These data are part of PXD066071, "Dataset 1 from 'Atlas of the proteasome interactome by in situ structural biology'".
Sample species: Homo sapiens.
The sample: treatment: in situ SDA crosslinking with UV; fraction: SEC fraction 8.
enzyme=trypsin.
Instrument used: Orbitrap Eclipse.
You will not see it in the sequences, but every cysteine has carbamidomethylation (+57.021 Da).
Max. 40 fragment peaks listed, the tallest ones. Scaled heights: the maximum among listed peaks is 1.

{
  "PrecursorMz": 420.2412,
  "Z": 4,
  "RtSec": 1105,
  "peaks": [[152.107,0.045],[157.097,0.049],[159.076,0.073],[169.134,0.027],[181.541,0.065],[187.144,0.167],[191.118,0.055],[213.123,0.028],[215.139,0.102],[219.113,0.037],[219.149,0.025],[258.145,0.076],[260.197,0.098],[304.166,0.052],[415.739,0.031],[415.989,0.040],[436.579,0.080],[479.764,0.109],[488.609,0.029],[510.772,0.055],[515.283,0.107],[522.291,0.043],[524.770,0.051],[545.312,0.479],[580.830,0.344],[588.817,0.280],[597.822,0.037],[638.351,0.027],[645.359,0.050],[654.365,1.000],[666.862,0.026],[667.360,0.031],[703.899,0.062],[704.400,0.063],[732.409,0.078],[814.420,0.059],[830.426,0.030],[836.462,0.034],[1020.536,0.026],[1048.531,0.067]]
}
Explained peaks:
ion	m/z
y2	260.197
y8	836.462
y10^2	545.312
y11^2	580.830
y12^2	654.365
y12^3	436.579
y13^2	703.899
y14^2	732.409
y14^3	488.609
y15^3	522.291
b2	215.139
y12-H2O^2	645.359
a2	187.144
p-H2O^4	415.739
p-NH3^4	415.989
int GV	157.097
int TG	159.076
int FA-CO	191.118
int FA	219.113
int TGV	258.145
int GVF	304.166
y13^2+i	704.400
First choice: LTGVFAPRPSTGPHKL
Match probability: 99%
PTMs: none
Monoisotopic mass: 1676.9362 Da
Bonds covered: 8 of 15
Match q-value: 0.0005
Observed mass: 1676.936 Da
Stretches of unproven order: P7-R8, P9-H14, K15-L16